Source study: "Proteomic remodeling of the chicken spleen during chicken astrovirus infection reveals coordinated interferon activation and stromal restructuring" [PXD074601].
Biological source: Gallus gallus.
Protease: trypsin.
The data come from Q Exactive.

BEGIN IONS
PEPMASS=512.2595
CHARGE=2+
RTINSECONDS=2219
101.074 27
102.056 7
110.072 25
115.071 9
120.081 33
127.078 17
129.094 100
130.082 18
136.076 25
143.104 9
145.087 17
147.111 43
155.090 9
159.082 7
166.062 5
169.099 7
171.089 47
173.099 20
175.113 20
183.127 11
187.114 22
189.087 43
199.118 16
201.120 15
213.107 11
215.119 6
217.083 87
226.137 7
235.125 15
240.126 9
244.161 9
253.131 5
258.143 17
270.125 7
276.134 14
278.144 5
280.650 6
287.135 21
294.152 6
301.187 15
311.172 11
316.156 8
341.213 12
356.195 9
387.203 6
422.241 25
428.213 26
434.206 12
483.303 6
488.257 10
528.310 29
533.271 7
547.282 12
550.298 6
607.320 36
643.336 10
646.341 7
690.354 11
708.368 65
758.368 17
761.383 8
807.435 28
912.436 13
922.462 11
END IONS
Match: TDVTGQFQK
How sure: confident
Lower-ranked matches: none close
Formula: C44H70N12O16
Calculated monoisotopic mass: 1022.5033 Da
Precursor error: +1.1 ppm
Share of listed intensity explained: 38%
Bond coverage: 7 of 8
Precursor neutral mass: 1022.504 Da
Specificity: one end was not made by the enzyme
Peaks accounted for: 120.081 is F immonium | 147.111 is y1 | 189.087 is a2 | 217.083 is b2 | 258.143 is y2-17 | 287.135 is internal-TGQ | 316.156 is b3 | 422.241 is y3 | 434.206 is internal-TGQF | 533.271 is y4-17 | 550.298 is y4 | 607.320 is y5 | 690.354 is y6-18 | 708.368 is y6 | 807.435 is y7 | 922.462 is y8